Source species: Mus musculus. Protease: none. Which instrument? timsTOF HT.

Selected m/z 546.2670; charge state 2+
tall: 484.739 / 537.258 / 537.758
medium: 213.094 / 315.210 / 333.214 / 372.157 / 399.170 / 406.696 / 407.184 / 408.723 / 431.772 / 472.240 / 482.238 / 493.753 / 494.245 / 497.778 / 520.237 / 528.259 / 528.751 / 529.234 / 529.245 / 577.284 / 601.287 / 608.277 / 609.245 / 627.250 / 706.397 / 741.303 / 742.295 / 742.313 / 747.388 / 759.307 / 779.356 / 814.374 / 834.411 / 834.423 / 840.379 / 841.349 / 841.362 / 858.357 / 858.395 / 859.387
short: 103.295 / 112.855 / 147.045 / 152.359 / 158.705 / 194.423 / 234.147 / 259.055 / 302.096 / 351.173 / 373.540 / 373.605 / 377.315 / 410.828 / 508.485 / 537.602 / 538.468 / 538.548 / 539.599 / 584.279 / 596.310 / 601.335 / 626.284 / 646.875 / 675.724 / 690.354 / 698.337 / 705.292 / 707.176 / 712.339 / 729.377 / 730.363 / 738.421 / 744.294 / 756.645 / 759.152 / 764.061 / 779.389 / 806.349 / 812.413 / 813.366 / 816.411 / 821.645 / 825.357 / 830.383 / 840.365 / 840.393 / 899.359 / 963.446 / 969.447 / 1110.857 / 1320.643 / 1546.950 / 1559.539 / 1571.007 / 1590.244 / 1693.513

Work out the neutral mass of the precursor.
1090.519 Da, obtained as 2 × (m/z − 1.00728).

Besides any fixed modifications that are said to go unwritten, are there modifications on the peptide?
No, none.

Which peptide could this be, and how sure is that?
QEEKEDVKS (firm)

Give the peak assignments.
y2	234.15
y3	333.21
int. KEDV	472.24
y8 2+	482.24
b8-H2O 2+	484.74
b8 2+	493.75
p-H2O 2+	537.26
p-NH3 2+	537.76
y5	577.28
b5-H2O	626.28
b5-NH3	627.25
b6-H2O	741.30
b6-NH3	742.30
b6	759.31
y7-H2O	816.41
y7	834.42
b7-H2O	840.38
b7-NH3	841.36
b7	858.40
y8	963.45
b8-NH3	969.45